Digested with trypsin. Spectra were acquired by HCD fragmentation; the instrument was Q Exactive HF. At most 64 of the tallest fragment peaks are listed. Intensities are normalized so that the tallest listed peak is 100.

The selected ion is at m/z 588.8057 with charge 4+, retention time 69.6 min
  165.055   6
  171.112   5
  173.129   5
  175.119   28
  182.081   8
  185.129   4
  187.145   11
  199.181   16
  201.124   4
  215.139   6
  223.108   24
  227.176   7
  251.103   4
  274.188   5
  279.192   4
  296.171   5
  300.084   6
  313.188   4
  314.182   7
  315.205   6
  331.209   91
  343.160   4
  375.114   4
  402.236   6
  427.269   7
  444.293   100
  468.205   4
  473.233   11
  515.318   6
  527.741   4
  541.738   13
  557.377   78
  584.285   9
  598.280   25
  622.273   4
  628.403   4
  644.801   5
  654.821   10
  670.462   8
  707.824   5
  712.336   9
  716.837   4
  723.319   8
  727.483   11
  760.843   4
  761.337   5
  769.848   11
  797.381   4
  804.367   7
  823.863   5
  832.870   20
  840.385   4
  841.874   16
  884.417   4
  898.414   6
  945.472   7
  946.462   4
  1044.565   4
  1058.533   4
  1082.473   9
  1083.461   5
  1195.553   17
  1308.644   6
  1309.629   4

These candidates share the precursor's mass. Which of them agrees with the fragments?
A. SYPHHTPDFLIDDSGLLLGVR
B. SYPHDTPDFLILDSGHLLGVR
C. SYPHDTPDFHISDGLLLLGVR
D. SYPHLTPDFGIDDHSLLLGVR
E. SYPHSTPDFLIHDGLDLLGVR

SYPHHTPDFLIDDSGLLLGVR, listed as A.

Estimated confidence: confident
Peak assignments:
171.112: internal-GL
175.119: y1
199.181: internal-LI-CO
223.108: a2
227.176: internal-LI
251.103: b2
274.188: y2
279.192: y5++
314.182: y3-NH3
331.209: y3
375.114: internal-DDSG
427.269: y4-NH3
444.293: y4
468.205: b8++
541.738: b9++
557.377: y5
598.280: b10++
622.273: b5
654.821: b11++
670.462: y6
712.336: b12++
723.319: b6
727.483: y7
760.843: b13-H2O++
769.848: b13++
804.367: b14-H2O++
832.870: b15-H2O++
841.874: b15++
898.414: b16++
1044.565: y10
1082.473: b9
1195.553: b10
1308.644: b11